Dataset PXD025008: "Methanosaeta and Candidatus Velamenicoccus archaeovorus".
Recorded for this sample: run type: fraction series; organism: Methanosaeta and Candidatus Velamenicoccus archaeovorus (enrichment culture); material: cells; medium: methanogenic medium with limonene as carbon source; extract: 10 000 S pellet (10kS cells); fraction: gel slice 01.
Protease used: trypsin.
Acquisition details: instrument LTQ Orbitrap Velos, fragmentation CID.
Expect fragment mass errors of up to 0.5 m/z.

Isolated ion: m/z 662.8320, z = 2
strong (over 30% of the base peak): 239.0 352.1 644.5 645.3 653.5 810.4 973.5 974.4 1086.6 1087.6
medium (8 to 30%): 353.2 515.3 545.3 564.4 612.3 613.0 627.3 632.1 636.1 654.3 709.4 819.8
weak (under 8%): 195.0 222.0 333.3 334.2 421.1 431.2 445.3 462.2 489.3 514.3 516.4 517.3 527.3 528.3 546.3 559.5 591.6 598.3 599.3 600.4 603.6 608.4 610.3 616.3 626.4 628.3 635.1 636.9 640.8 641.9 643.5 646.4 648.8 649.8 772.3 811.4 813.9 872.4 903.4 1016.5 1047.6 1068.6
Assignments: 608.4 = y6; 709.4 = y7 +T; 810.4 = y8 +T; 973.5 = y9 +Y; 1086.6 = y10 +I; 612.3 = y11(2+) +H; 239.0 = b2 +TH; 352.1 = b3 +I; 515.3 = b4 +Y; 616.3 = b5 +T; 1047.6 = b10; 1068.6 = y10-18; 334.2 = b3-18; 598.3 = b5-18; 653.5 = precursor-18(2+); 353.2 = b3 isotope; 811.4 = y8 isotope; 974.4 = y9 isotope; 1087.6 = y10 isotope
Proposed peptide: THIYTTTTGAMK - 99%
Mods: none
Calculated mass: 1323.6493 Da
Share of listed intensity explained: 57%
Bonds covered: 7 of 11
Observed mass: 1323.649 Da